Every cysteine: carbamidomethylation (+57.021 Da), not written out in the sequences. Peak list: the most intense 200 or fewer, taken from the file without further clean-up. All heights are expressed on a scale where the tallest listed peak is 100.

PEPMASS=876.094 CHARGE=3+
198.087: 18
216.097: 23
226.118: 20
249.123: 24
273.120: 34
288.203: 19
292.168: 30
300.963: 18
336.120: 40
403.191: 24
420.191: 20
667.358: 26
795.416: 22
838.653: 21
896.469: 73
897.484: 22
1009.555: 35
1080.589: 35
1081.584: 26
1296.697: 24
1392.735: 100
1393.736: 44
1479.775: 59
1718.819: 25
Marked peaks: y2 288.203; y5 667.358; y6 795.416; y7 896.469; y8 1009.555; y9 1080.589; y12 1392.735; y13 1479.775; b3 273.120; b4 420.191; int. SQ-H2O 198.087; int. SQ 216.097; int. FT 249.123; int. YK 292.168; int. YGD 336.120; y9 isotope 1081.584; y12 isotope 1393.736
Putative peptide: GSQFTYGDYKSPNTAITQMTFLR
Confidence: very likely, 90%
Modified residues: none
Calculated mass: 2625.2533 Da
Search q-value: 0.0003
Source protein: Collagen type V alpha 2 chain (Col5a2, A0ABK0LY08)
Neutral mass: 2625.260 Da

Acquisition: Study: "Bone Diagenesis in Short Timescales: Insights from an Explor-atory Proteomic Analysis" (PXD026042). The sample derives from Rattus rattus. Conditions of this sample: material: limb bone; extract: acid-insoluble guanidine hydrochloride extract. The proteins had been digested by trypsin. The experiment used Q Exactive HF as its mass spectrometer.